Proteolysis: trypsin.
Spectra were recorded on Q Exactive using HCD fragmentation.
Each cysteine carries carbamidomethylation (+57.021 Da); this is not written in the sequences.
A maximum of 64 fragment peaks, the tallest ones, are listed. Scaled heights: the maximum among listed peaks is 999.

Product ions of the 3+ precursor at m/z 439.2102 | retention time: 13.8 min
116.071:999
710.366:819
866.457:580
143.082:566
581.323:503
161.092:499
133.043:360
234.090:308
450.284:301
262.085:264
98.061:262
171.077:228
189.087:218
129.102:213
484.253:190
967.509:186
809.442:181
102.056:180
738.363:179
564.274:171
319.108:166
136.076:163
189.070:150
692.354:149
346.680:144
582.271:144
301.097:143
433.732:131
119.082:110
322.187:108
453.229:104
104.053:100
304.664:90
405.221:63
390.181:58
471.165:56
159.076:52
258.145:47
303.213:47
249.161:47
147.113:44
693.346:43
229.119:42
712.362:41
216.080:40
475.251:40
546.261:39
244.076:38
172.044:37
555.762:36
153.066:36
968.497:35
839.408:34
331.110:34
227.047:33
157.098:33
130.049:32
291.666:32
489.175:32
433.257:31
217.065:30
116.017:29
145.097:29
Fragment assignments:
102.06 imm. E
104.05 imm. M
129.10 y1-H2O
133.04 imm. C(cam)
147.11 y1
157.10 internal-GV
159.08 internal-TG
161.09 a2
171.08 b2-H2O
189.09 b2
229.12 internal-VE
234.09 internal-TC-CO
244.08 internal-TC-H2O
258.15 internal-TGV
262.09 internal-TC
301.10 internal-CTG-H2O
303.21 y2
319.11 internal-CTG
331.11 b3-H2O
346.68 y5-H2O(2+)
405.22 y6(2+)
433.26 y3-NH3
433.73 y7(2+)
450.28 y3
475.25 y8-H2O(2+)
484.25 y8(2+)
489.18 b5-H2O
555.76 y9-NH3(2+)
564.27 y9(2+)
581.32 y4
692.35 y5-H2O
693.35 y5-NH3
710.37 y5
809.44 y6
866.46 y7
967.51 y8
Top candidate: STCTGVEMFRK, confident
Modified residues: only the fixed ones; Formula: C54H90N16O18S2; Precursor mass error: +2.1 ppm; Share of listed intensity explained: 66%; Residues the ladder does not order: S1-T2